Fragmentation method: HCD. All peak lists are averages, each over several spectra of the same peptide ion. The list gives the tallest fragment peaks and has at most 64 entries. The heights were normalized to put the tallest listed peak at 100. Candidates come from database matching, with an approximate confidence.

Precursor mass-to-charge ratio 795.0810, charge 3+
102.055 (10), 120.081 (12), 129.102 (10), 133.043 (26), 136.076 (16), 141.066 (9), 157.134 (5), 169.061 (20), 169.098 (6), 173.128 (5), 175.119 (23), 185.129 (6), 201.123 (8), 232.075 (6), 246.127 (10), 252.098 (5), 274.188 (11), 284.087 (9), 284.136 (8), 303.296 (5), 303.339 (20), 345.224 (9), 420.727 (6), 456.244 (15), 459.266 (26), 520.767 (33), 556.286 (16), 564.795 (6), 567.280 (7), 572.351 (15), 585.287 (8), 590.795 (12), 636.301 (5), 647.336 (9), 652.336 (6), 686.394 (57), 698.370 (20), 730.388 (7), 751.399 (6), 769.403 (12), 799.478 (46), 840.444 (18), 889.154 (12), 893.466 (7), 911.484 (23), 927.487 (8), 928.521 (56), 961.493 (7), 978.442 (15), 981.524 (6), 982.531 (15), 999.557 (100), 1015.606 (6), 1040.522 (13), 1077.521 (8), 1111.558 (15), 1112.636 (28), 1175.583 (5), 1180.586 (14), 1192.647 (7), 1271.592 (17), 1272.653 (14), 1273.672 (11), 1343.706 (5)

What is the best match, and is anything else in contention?
#1 [Acetyl]-ADDKLIAAAEAC[Carbamidomethyl]IAELNLNAVR - 0.98

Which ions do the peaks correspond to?
175.119 y(1)
274.188 y(2)
345.224 y(3)
459.266 y(4)
572.351 y(5)
686.394 y(6)
799.478 y(7)
928.521 y(8)
999.557 y(9)
1112.636 y(10)
1343.706 y(12)
585.287 b(5)
698.370 b(6)
769.403 b(7)
840.444 b(8)
420.727 b(8)^2
911.484 b(9)
456.244 b(9)^2
1040.522 b(10)
520.767 b(10)^2
1111.558 b(11)
556.286 b(11)^2
1271.592 b(12)
636.301 b(12)^2
982.531 y(9)-NH3
567.280 b(5)-H2O
751.399 b(7)-H2O
893.466 b(9)-H2O
157.134 IA-CO internal
185.129 IA internal
232.075 AC[Carbamidomethyl] internal
102.055 imm(E)
133.043 imm(C(cam))

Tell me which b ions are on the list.
b5, b6, b7, b8, b9, b10, b11 and b12.